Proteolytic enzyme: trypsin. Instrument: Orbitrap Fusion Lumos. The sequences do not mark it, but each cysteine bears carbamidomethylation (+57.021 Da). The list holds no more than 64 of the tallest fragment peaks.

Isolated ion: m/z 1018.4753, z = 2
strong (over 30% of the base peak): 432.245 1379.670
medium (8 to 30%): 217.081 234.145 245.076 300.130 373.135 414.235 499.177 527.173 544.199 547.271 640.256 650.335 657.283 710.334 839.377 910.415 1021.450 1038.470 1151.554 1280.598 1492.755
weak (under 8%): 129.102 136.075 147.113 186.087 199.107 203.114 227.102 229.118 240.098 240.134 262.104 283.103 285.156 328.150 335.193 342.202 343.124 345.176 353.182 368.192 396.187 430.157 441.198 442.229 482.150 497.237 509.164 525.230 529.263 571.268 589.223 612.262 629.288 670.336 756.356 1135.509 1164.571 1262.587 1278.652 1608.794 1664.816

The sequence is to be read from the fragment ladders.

Precursor: m/z 1018.4753; charge: 2+; neutral mass: 2034.936 Da.

From a start of water plus a proton (19.018), the y ions read from the C-terminal end:
y1 147.113: +128.095 = K
y2 234.145: +87.032 = S
y3 335.193: +101.048 = T
y4 432.245: +97.052 = P
y5 547.271: +115.026 = D
y6 710.334: +163.063 = Y
y7 839.377: +129.043 = E
y8 910.415: +71.038 = A
y9 1038.470: +128.055 = Q
y10 1151.554: +113.084 = L/I
y11 1280.598: +129.044 = E
y12 1379.670: +99.072 = V
y13 1492.755: +113.085 = L/I
Step from the final y ion to the whole peptide (MH+): 543.19 = a gap that this step does not resolve

b fragments, read from the N-terminus, starting with one proton (1.007):
b2 245.076: +244.069 = a gap that may be D + E, or M(+15.99) + P (this step gives no order)
b3 373.135: +128.059 = Q
b4 430.157: +57.022 = G
b5 544.199: +114.042 = N
b6 657.283: +113.084 = L/I
b7 756.356: +99.073 = V

Sequence with mass gaps: {244.069}QGNLVELQAEYDPTSK. Any L could be I.

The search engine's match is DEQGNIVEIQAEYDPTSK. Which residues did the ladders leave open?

DE weighs 244.070, for the gap of 244.069.
Peptide mass: 2034.938 Da (calculated).

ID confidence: 0.99
Assignments: 129.102 [y1-18] | 136.075 [imm(Y)] | 147.113 [y1] | 186.087 [int. QG] | 199.107 [int. PT] | 217.081 [a2] | 229.118 [int. VE] | 234.145 [y2] | 245.076 [b2] | 285.156 [int. GNI] | 300.130 [int. QGN] | 335.193 [y3] | 342.202 [int. IVE] | 373.135 [b3] | 414.235 [y4-18] | 430.157 [b4] | 432.245 [y4] | 442.229 [int. EIQA] | 527.173 [b5-17] | 529.263 [y5-18] | 544.199 [b5] | 547.271 [y5] | 629.288 [a6] | 640.256 [b6-17] | 657.283 [b6] | 710.334 [y6] | 756.356 [b7] | 839.377 [y7] | 910.415 [y8] | 1021.450 [y9-17] | 1038.470 [y9] | 1151.554 [y10] | 1262.587 [y11-18] | 1280.598 [y11] | 1379.670 [y12] | 1492.755 [y13]